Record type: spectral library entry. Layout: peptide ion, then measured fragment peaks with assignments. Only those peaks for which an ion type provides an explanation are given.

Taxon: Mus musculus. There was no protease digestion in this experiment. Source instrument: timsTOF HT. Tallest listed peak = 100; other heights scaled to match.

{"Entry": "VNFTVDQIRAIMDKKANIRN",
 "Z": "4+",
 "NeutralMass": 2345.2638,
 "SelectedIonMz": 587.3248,
 "peaks": [[993.556, 40, "y17++"], [943.033, 11, "y16++"], [893.992, 17, "y15++ isotope"], [893.489, 14, "y15++"], [835.982, 9, "y14++"], [749.742, 88, "y19+++"], [715.417, 52, "y6+"], [711.722, 94, "y18+++"], [663.037, 100, "y17+++ isotope"], [662.700, 70, "y17+++"], [629.019, 51, "y16+++"], [595.996, 30, "y15+++"], [557.984, 9, "y14+++ isotope"], [557.652, 7, "y14+++"], [516.287, 7, "y4+"], [479.770, 7, "y8++"], [445.210, 13, "b4-NH3+"], [444.220, 15, "b4-H2O+"], [422.261, 74, "y7++"], [413.746, 7, "y7-NH3++"], [214.118, 13, "b2+"]]}
Confidence: firm, 99%

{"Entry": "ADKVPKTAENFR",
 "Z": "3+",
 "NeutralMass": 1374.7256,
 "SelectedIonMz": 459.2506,
 "peaks": [[962.512, 13, "y8+"], [945.471, 6, "y8-NH3+"], [865.453, 8, "y7+"], [848.424, 5, "y7-NH3+"], [737.361, 100, "y6+"], [719.346, 5, "y6-H2O+"], [652.854, 5, "y11++"], [636.311, 60, "y5+"], [595.336, 6, "y10++"], [565.273, 50, "y4+"], [531.286, 5, "y9++"], [522.781, 8, "y9-NH3++"], [481.755, 91, "y8++"], [472.750, 26, "y8-H2O++"], [462.199, 7, "int(AENF)"], [453.248, 6, "prec-H2O+++"], [436.231, 28, "y3+"], [435.574, 12, "y11+++"], [433.230, 6, "y7++"], [430.228, 6, "int(KTAE)"], [424.227, 7, "y7-H2O++"], [414.236, 18, "b4+"], [397.229, 10, "b8-H2O++"], [396.220, 6, "b4-H2O+"], [386.238, 9, "a4+"], [343.197, 9, "int(DKV)"], [322.188, 5, "y2+"], [315.164, 7, "b3+"], [244.127, 8, "int(DK)"]]}
Confidence: firm, 99%